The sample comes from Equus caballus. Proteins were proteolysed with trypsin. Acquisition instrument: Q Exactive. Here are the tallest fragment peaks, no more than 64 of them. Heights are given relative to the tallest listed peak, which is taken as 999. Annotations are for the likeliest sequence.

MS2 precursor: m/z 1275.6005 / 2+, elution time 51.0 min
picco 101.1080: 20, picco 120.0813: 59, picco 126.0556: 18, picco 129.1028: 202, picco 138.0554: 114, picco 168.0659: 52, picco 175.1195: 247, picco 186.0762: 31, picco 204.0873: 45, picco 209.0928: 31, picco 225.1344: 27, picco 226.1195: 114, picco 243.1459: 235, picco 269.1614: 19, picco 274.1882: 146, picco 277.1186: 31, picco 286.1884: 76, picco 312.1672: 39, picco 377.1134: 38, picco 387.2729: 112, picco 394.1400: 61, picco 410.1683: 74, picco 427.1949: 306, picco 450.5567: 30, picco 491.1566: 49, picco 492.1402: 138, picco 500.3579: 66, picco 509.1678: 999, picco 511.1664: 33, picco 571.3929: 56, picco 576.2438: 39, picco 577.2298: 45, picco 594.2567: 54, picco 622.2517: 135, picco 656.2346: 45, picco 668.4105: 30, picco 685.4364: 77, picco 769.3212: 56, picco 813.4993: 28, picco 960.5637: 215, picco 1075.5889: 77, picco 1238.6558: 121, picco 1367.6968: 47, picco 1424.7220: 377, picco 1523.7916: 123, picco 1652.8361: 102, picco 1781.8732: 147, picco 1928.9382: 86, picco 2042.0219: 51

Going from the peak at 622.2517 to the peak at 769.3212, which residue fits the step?
For a gap of 147.0695, the match is phenylalanine (F), with residue mass 147.0684.

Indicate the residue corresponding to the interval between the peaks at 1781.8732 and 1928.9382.
The gap equals 147.0650 and corresponds to phenylalanine (F), which has a residue mass of 147.0684.

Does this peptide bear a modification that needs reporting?
Yes. To report: trioxidation on C3.

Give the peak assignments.
101.1080: a1
120.0813: imm F
175.1195: y1
225.1344: b2-18
226.1195: b2-17
243.1459: b2
274.1882: y2
277.1186: internal FE
377.1134: b3-17
387.2729: y3
394.1400: b3
491.1566: b4-18
492.1402: b4-17
500.3579: y4
509.1678: b4
571.3929: y5
594.2567: a5
622.2517: b5
668.4105: y6-17
685.4364: y6
769.3212: b6
813.4993: y7
960.5637: y8
1075.5889: y9
1238.6558: y10
1367.6968: y11
1424.7220: y12
1523.7916: y13
1652.8361: y14
1781.8732: y15
1928.9382: y16
2042.0219: y17

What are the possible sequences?
KNC(triox)DLFEEVGEYDFQNALIVR
Reliability: highly likely, 90%